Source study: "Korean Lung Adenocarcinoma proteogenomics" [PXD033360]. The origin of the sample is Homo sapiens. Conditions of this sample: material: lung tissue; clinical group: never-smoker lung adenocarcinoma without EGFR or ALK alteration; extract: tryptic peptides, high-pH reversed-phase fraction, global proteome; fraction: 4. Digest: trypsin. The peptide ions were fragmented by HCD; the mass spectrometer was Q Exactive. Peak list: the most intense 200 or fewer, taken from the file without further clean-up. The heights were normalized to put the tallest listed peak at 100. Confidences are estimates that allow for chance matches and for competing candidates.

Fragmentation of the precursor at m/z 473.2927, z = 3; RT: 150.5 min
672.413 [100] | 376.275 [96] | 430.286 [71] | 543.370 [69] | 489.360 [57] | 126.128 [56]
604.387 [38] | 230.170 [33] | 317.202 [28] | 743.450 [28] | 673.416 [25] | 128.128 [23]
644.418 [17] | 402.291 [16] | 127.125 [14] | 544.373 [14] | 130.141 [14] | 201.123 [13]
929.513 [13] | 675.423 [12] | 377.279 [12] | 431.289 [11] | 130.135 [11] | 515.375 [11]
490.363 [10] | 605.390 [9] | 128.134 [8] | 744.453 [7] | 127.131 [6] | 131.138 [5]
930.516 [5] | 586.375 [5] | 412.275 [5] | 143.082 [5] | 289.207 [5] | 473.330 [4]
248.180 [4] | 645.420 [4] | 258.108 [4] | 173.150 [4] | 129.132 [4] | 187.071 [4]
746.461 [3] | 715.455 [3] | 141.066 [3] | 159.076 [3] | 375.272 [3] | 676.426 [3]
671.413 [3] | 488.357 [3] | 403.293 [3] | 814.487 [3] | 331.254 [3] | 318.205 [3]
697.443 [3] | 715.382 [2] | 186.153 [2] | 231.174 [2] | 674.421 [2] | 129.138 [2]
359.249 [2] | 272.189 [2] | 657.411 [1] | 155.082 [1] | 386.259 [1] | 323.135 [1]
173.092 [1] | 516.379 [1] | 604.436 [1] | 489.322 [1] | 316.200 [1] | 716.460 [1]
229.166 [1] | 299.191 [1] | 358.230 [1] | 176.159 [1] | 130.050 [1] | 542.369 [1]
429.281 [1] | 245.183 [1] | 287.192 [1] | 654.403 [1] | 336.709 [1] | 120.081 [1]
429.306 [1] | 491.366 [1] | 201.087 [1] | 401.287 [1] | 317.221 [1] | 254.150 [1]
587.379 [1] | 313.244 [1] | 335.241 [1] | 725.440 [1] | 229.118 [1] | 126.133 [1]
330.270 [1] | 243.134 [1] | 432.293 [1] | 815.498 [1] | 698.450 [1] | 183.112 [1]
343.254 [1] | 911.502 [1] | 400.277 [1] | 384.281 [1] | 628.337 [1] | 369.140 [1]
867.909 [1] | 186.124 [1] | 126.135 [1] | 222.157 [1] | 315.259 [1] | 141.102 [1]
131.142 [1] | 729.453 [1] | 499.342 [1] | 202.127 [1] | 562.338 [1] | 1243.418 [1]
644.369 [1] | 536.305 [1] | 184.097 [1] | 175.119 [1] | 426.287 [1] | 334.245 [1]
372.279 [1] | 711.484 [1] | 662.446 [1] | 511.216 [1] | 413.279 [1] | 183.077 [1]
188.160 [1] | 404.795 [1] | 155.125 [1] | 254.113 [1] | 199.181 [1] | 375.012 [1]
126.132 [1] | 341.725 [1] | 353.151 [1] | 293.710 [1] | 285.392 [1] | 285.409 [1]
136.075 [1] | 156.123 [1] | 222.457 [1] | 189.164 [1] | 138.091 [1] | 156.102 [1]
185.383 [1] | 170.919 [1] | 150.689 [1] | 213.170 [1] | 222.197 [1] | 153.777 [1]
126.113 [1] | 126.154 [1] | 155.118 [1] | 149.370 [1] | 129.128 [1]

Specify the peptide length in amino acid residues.
Its length is 8 residues.

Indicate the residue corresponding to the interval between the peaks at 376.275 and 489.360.
Difference 113.085, in line with leucine or isoleucine (L/I) (residue mass 113.084).

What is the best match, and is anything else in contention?
#1 (+229.16)-ISLEEQLK(+229.16) | probable

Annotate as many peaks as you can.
{"672.41": "b(4)", "376.28": "y(1)", "430.29": "b(2)", "543.37": "b(3)", "489.36": "y(2)", "126.13": "reporter", "230.17": "whole tag", "673.42": "b(4) M+1", "128.13": "reporter", "644.42": "a(4)", "402.29": "a(2)", "127.13": "reporter", "544.37": "b(3) M+1", "130.14": "reporter", "201.12": "int(SL)", "929.51": "b(6)", "377.28": "y(1) M+1", "431.29": "b(2) M+1", "130.14": "reporter", "515.38": "a(3)", "490.36": "y(2) M+1", "128.13": "reporter", "127.13": "reporter", "131.14": "reporter", "930.52": "b(6) M+1", "412.28": "b(2)-H2O", "645.42": "a(4) M+1", "258.11": "int(EQ)", "129.13": "reporter", "746.46": "y(4)", "403.29": "a(2) M+1", "231.17": "whole tag M+1", "674.42": "b(4) M+2", "129.14": "reporter", "359.25": "y(1)-NH3", "516.38": "a(3) M+1", "245.18": "y(2) 2+", "654.40": "b(4)-H2O", "491.37": "y(2) M+2", "126.13": "reporter", "243.13": "int(LE)", "432.29": "b(2) M+2", "183.11": "int(SL-H2O)", "343.25": "b(1)", "911.50": "b(6)-H2O", "126.14": "reporter", "315.26": "a(1)", "131.14": "reporter", "202.13": "int(SL) M+1", "413.28": "b(2)-H2O M+1", "126.13": "reporter", "129.13": "reporter"}

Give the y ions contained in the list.
y1, y2 and y4.

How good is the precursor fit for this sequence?
Theory gives m/z 473.2937; the error is then -2.2 ppm.

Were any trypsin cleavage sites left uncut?
None present.

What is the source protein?
Rab GTPase-binding effector protein 1 (RABEP1, Q15276), residues 777 to 784.